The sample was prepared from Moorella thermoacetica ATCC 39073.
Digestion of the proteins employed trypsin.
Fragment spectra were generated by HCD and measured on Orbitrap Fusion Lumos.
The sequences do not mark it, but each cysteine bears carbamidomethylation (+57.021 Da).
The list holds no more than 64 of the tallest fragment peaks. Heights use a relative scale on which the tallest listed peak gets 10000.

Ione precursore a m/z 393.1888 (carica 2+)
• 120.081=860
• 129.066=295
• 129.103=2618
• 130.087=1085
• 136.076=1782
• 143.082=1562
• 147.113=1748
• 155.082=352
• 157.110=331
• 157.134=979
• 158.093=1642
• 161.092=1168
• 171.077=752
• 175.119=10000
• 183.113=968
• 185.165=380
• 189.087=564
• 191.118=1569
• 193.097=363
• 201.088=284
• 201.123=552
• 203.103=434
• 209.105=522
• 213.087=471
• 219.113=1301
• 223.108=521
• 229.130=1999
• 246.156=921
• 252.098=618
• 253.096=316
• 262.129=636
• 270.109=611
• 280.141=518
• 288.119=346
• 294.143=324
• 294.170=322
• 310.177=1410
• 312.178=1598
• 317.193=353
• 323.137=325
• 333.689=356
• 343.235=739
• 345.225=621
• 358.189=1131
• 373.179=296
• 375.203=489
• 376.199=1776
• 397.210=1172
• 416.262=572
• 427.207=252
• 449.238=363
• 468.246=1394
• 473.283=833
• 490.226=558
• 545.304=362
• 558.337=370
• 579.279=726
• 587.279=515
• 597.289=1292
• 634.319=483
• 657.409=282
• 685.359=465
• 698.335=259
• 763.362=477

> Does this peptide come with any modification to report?
No, there is none to report.

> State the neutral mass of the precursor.
784.363 Da; that is (m/z − 1.00728) times 2.

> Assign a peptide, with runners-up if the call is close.
STEASYK - confident, 99%

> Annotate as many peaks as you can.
[(129.103, "y1-H2O"), (136.076, "imm Y"), (147.113, "y1"), (310.177, "y2"), (468.246, "y4"), (597.289, "y5"), (397.210, "y3"), (161.092, "a2"), (130.087, "y1-NH3"), (171.077, "b2-H2O"), (579.279, "y5-H2O"), (270.109, "int EAS-H2O"), (189.087, "b2"), (288.119, "int EAS"), (698.335, "y6")]

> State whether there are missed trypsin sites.
The peptide contains none.

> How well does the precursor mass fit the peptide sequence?
+3.5 ppm, based on a calculated m/z of 393.1874.

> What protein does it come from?
Glutamate--tRNA ligase (gltX, Q2RJE3), residues 50 to 56; the same sequence is also encoded elsewhere (other genes: 1).